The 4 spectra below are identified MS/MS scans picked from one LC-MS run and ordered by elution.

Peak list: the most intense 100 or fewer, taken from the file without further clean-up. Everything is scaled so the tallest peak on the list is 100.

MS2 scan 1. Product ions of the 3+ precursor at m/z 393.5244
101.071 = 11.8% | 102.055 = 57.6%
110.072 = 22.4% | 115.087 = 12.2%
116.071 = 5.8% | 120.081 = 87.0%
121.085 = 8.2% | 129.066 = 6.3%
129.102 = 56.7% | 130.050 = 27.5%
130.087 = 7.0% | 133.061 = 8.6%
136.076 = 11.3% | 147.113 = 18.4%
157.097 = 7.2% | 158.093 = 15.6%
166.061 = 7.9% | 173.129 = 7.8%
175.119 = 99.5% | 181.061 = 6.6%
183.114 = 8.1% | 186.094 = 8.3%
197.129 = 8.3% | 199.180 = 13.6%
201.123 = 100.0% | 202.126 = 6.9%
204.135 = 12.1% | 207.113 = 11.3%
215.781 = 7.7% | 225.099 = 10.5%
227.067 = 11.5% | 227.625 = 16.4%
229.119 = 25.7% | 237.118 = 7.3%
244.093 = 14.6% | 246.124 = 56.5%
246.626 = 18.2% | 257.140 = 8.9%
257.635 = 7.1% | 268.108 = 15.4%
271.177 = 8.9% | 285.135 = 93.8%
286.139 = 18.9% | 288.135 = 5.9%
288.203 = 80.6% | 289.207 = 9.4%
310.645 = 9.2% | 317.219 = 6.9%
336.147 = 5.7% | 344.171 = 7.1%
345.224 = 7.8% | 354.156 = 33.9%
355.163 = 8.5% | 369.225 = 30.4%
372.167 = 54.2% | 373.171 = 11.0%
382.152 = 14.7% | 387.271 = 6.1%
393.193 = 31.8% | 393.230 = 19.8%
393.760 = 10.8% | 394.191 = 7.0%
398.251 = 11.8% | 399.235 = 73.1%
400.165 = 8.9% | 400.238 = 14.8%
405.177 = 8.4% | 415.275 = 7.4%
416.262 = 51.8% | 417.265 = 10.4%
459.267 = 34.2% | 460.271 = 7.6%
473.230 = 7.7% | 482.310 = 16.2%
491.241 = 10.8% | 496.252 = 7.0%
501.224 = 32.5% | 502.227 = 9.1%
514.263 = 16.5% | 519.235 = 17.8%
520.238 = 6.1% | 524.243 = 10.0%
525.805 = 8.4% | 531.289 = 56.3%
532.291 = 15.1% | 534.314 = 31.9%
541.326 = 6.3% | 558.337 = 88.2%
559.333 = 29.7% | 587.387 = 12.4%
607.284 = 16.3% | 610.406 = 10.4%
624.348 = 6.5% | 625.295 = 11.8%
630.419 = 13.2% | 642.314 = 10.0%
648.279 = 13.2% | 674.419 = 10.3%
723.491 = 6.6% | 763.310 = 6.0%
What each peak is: 101.07 -> immonium Q | 102.06 -> immonium E | 110.07 -> immonium H | 120.08 -> immonium F | 121.09 -> immonium F M+1 | 158.09 -> y1-NH3 | 175.12 -> y1 | 225.10 -> int(HS) | 244.09 -> int(DQ) | 257.14 -> a2 | 257.64 -> y4-NH3 2+ | 271.18 -> y2-NH3 | 285.14 -> b2 | 286.14 -> b2 M+1 | 288.20 -> y2 | 289.21 -> y2 M+1 | 344.17 -> a3 | 354.16 -> b3-H2O | 355.16 -> b3-H2O M+1 | 372.17 -> b3 | 373.17 -> b3 M+1 | 382.15 -> b6 2+ | 398.25 -> y3-H2O | 399.24 -> y3-NH3 | 400.24 -> y3-NH3 M+1 | 416.26 -> y3 | 417.27 -> y3 M+1 | 491.24 -> a4 | 501.22 -> b4-H2O | 502.23 -> b4-H2O M+1 | 514.26 -> y4-NH3 | 519.24 -> b4 | 520.24 -> b4 M+1 | 531.29 -> y4 | 532.29 -> y4 M+1 | 648.28 -> b5 | 763.31 -> b6
Leading candidate: FHSFEDQLR (very strong)
Probably mixed in: INETLKLPPR, charge 3, m/z 394.24; its peaks: 369.23 -> y3 | 482.31 -> y4 | 610.41 -> y5 | 723.49 -> y6

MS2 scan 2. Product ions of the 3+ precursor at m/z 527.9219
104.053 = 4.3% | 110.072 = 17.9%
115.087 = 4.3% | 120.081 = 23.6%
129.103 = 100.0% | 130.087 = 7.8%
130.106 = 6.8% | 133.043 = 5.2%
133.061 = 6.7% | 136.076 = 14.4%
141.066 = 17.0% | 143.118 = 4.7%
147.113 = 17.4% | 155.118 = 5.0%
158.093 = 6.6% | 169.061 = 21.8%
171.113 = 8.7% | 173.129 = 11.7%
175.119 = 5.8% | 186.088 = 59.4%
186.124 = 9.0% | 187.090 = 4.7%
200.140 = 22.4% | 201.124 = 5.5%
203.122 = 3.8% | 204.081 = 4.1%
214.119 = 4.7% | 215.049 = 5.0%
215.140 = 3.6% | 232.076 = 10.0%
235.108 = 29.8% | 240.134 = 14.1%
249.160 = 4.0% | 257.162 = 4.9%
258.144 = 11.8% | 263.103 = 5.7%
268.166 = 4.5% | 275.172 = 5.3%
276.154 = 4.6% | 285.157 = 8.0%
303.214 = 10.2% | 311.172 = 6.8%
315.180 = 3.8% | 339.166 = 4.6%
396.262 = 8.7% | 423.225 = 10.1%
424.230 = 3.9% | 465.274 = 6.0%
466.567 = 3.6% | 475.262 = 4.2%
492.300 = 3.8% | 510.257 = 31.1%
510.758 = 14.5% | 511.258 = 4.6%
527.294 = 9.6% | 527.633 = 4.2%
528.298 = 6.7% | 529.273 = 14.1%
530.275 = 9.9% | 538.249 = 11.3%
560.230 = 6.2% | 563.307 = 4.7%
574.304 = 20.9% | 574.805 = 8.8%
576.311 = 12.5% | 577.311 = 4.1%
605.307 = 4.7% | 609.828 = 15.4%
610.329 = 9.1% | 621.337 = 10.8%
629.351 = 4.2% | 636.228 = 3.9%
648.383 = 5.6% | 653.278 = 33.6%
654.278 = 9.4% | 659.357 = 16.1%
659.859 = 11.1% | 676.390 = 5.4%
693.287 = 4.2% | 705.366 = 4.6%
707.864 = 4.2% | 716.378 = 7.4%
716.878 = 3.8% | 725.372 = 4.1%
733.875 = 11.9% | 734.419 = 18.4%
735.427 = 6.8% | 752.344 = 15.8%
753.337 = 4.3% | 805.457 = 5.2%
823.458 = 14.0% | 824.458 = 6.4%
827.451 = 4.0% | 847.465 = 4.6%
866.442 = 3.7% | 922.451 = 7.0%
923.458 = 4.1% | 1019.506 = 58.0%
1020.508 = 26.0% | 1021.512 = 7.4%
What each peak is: 120.08 -> immonium F | 133.04 -> a1 | 158.09 -> y1-NH3 | 175.12 -> y1 | 303.21 -> y2 | 475.26 -> y4 | 576.31 -> y5 | 577.31 -> y5 M+1 | 636.23 -> b5 | 847.47 -> y8
Leading candidate: C[+57.0215]PAC[+57.0215]FVGTITGDKR (strong)

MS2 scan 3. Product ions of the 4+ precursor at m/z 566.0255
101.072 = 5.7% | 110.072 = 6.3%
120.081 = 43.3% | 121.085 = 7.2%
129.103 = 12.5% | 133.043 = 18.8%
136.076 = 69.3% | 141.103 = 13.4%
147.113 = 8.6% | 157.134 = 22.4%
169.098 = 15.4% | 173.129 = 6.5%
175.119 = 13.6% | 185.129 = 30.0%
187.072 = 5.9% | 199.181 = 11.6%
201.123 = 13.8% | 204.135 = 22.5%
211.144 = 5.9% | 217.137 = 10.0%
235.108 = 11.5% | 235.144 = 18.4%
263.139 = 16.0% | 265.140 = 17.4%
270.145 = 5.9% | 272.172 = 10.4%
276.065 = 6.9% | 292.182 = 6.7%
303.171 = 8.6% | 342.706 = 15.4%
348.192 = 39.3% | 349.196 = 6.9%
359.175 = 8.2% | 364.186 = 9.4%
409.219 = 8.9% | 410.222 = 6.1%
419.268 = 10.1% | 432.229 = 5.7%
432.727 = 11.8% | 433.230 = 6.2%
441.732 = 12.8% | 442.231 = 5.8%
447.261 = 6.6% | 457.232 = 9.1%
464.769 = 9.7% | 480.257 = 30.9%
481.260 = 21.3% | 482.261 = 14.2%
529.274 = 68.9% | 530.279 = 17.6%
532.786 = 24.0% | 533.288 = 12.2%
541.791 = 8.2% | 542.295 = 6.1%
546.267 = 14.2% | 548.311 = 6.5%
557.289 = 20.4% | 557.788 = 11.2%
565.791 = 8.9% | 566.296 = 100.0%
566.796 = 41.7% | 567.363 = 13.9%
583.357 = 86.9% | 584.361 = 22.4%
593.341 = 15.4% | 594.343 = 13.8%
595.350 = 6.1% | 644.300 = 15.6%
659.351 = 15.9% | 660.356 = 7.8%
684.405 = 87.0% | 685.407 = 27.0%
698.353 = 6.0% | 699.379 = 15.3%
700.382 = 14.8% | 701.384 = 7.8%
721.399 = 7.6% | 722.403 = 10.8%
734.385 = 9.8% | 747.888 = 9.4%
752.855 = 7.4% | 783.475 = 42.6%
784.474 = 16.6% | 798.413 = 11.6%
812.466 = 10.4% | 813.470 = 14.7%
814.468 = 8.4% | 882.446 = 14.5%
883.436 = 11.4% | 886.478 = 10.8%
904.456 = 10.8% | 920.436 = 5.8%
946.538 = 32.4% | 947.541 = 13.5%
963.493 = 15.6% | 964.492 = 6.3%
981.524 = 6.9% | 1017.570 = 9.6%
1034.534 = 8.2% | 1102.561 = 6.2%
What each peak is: 101.07 -> immonium Q | 110.07 -> immonium H | 120.08 -> immonium F | 121.09 -> immonium F M+1 | 133.04 -> immonium C(cam) | 136.08 -> immonium Y | 175.12 -> y1 | 265.14 -> y4 2+ | 432.73 -> b7-H2O 2+ | 433.23 -> b7-H2O 2+ M+1 | 441.73 -> b7 2+ | 442.23 -> b7 2+ M+1 | 457.23 -> b3 | 529.27 -> y4 | 530.28 -> y4 M+1 | 532.79 -> b9-H2O 2+ | 533.29 -> b9-H2O 2+ M+1 | 541.79 -> b9 2+ | 542.30 -> b9 2+ M+1 | 644.30 -> y5 | 752.86 -> b12 2+ | 981.52 -> b8
Leading candidate: RHYPLNTVTFC[+57.0215]DLDPQER (very strong)
Probably mixed in: LAYVTPTIPR, charge 2, m/z 565.83; its peaks: 185.13 -> b2 | 272.17 -> y2 | 348.19 -> b3 | 447.26 -> b4 | 548.31 -> b5 | 583.36 -> y5 | 684.41 -> y6 | 783.48 -> y7 | 946.54 -> y8 | 1017.57 -> y9

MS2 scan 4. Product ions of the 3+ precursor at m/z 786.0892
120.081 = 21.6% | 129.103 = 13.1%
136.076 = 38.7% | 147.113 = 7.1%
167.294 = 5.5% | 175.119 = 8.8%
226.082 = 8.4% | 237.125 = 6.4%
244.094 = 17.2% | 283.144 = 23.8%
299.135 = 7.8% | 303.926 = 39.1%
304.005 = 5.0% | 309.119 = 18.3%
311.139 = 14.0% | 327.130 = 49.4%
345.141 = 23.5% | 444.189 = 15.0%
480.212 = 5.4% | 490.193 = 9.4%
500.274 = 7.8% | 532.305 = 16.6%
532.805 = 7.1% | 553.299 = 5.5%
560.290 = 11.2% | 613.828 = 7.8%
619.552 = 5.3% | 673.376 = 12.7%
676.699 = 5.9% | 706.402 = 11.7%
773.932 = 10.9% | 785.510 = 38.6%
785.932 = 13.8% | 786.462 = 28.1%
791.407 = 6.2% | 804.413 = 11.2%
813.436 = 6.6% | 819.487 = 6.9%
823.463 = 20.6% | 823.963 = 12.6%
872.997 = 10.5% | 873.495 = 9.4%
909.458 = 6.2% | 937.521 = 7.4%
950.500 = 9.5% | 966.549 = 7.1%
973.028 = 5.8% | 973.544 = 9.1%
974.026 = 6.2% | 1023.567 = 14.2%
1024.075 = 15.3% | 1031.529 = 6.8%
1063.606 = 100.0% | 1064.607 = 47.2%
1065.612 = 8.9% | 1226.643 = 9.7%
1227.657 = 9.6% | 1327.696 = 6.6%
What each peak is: 120.08 -> immonium F | 136.08 -> immonium Y | 175.12 -> y1 | 283.14 -> a2 | 311.14 -> b2 | 532.31 -> y9 2+ | 532.81 -> y9 2+ M+1 | 773.93 -> y14 2+ | 813.44 -> y7 | 823.46 -> y15 2+ | 823.96 -> y15 2+ M+1 | 873.00 -> y16 2+ | 873.50 -> y16 2+ M+1 | 937.52 -> y17 2+ | 950.50 -> y8 | 973.03 -> y18 2+ | 1023.57 -> y19 2+ | 1024.08 -> y19 2+ M+1
Leading candidate: FYTAEVVLALDAIHSMGLIHR (very strong)

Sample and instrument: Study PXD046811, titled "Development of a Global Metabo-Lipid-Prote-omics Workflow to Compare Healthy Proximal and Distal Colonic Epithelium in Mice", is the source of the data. Source species: Mus musculus. Sample details: genotype: wild type; health: healthy. The digest was prepared with trypsin. Run on Q Exactive HF-X, fragmented with HCD.